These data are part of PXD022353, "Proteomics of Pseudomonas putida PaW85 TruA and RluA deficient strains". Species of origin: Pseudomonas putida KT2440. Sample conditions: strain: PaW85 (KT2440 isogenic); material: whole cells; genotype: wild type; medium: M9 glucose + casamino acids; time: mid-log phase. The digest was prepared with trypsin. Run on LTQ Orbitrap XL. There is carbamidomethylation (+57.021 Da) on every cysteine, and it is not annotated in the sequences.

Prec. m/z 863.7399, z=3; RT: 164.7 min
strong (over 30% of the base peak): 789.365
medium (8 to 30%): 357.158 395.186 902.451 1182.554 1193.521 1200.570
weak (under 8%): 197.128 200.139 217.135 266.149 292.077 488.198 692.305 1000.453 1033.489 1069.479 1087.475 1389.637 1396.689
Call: IMDYPTHAASLPVCMIPNCAATR 0.90
Molecular formula: C110H177N31O33S4; Calculated mass: 2588.2008 Da; Precursor mass error: -1.1 ppm; Explained intensity: 96%; Organism: Pseudomonas putida; Stretches of unproven order: I1-A9, P12-V13, P17-R23
Ions assigned: y7 789.37; b11 1200.57; y7²⁺ 395.19; b11-H2O 1182.55; internal PVC 357.16; y10 1193.52; y8 902.45; y9 1033.49; b13 1396.69; b10 1087.48; internal PVCM 488.20; y12 1389.64; a2 217.14; internal CM 292.08; b10-H2O 1069.48; b9 1000.45; internal PV 197.13